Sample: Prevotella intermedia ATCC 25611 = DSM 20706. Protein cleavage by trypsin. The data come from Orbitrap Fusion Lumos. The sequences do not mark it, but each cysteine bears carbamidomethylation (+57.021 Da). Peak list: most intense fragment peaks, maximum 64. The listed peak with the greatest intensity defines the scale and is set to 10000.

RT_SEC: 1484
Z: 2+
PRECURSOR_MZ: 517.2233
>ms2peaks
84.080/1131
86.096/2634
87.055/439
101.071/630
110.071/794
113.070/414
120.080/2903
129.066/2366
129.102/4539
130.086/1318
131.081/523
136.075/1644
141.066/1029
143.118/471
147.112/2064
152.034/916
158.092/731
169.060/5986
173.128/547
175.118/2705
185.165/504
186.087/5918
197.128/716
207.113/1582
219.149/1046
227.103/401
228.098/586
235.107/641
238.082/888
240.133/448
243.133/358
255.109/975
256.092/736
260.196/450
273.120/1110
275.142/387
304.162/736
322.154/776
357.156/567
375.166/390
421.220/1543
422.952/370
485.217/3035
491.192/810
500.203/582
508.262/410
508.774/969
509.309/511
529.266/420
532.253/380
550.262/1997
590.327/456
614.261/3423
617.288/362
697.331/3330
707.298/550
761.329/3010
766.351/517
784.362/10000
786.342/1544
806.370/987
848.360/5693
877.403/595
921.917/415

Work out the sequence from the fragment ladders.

The precursor ion (m/z 517.2233, charge 2+) has a neutral mass of 1032.432 Da.

We read the y series from the C-terminus, starting from water plus a proton (19.018):
y1 175.118: +156.100 = R
y2 322.154: +147.036 = M(+15.99)
y3 485.217: +163.063 = Y
y4 614.261: +129.044 = E
y5 761.329: +147.068 = F
y6 848.360: +87.031 = S
From the final y ion to the full peptide (MH+): 185.08 = maybe A + N, or G + Q; order not shown

b ions, from the N-terminus, starting at a proton (1.007):
b2 186.087: +185.080 = maybe A + N, or G + Q; order not shown
b3 273.120: +87.033 = S

Reading, N- to C-terminus: <gap 185.080>SFEYM[+15.9949]R (unresolved stretches are given as masses).

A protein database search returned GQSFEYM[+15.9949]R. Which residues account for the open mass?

GQ weighs 185.080, for the gap of 185.080.
The whole peptide comes to 1032.433 Da, against 1032.432 measured.

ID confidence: high
Fragment matches:
101.071  imm. Q
120.080  imm. F
136.075  imm. Y
158.092  a2
169.060  b2-NH3
175.118  y1
186.087  b2
207.113  internal SF-CO
235.107  internal SF
255.109  b3-H2O
256.092  b3-NH3
273.120  b3
322.154  y2
421.220  y3-CH4SO
485.217  y3
550.262  y4-CH4SO
614.261  y4
697.331  y5-CH4SO
761.329  y5
784.362  y6-CH4SO
848.360  y6